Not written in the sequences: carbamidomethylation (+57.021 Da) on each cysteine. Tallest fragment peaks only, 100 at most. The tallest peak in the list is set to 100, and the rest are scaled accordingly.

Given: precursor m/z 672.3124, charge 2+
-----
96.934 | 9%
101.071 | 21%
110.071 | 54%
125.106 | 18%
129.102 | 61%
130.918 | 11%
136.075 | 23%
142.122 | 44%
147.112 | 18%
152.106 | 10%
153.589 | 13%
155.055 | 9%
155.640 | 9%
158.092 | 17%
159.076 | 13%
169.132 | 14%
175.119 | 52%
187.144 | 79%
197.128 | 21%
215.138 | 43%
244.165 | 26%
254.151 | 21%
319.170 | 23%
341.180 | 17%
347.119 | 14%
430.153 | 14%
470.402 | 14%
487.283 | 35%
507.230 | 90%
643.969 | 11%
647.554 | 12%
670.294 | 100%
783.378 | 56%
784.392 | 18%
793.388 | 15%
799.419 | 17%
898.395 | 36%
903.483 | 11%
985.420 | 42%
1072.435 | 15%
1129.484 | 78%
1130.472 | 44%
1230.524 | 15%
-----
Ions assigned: y1 at 175.119 | y3 at 319.170 | y5 at 507.230 | y6 at 670.294 | y7 at 783.378 | y8 at 898.395 | y11 at 1129.484 | y12 at 1230.524 | b2 at 215.138 | y1-17 at 158.092 | b2-18 at 197.128 | b3-18 at 254.151 | b4-18 at 341.180 | a2 at 187.144 | a3 at 244.165 | internal TG at 159.076 | internal GSSD at 347.119 | immonium Y at 136.075
Candidate: LTGSSDLYGMSGR (99%)
Mods: none
Chemical formula: C55H90N16O21S
Error: -6.3 ppm
Intensity explained: 57%
Bonds covered: 8 of 12
Source protein: Glycogen operon protein GlgX-like protein (glgX, A0A0K2GH55)
Taxon: Nitrospira moscoviensis
Order not fixed by the main ion series: G3-S5, G9-M10, S11-G12

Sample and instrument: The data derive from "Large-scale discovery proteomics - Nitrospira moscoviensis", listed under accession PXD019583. The sample comes from Nitrospira moscoviensis. Sample details: run type: fraction series; strain: M-1; genome: NZ_CP011801.1; material: cells; medium: NOB mineral salts medium with nitrite; setting: membrane bioreactor, steady state; extract: soluble protein fraction, high pH reversed-phase fractionated; fraction: high pH fraction 4. Digestion enzyme: trypsin. Run on Q Exactive.